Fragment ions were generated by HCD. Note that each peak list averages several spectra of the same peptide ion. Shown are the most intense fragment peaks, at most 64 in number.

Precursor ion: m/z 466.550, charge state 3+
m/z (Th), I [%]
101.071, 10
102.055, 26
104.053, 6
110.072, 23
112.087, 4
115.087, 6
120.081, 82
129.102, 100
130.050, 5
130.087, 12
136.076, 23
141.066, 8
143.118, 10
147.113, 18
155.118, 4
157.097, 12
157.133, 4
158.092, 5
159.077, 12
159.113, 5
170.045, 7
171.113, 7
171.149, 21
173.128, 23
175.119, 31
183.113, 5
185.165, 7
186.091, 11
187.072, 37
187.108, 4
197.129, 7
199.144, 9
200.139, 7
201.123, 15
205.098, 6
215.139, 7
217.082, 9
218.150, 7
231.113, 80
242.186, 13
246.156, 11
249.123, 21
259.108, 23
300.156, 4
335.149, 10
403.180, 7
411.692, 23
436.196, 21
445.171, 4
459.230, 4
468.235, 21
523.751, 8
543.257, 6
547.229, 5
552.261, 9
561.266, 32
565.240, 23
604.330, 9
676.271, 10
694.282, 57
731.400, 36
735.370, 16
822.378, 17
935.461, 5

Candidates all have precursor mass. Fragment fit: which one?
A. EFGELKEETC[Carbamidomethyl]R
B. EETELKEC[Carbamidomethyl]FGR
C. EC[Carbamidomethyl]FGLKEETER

Best fit: A
Compare the matched b and y ions: 10 for A, 1 for B and 2 for C.

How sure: near certain
Fragment assignments:
y1: 175.12
y2: 335.15
y3: 436.20
y4: 565.24
y5: 694.28
y6: 822.38
y6++: 411.69
y7: 935.46
y7++: 468.24
y9++: 561.27
y1-NH3: 158.09
y4-H2O: 547.23
y5-H2O: 676.27
y6-NH3++: 403.18
y7-H2O++: 459.23
y9-H2O++: 552.26
b2-H2O: 259.11
b4-H2O: 445.17
a1: 102.06
a2: 249.12
GE-CO internal: 159.08
GE internal: 187.07
FG internal: 205.10
LK internal: 242.19
GEL internal: 300.16
imm R-NH3: 112.09
imm F: 120.08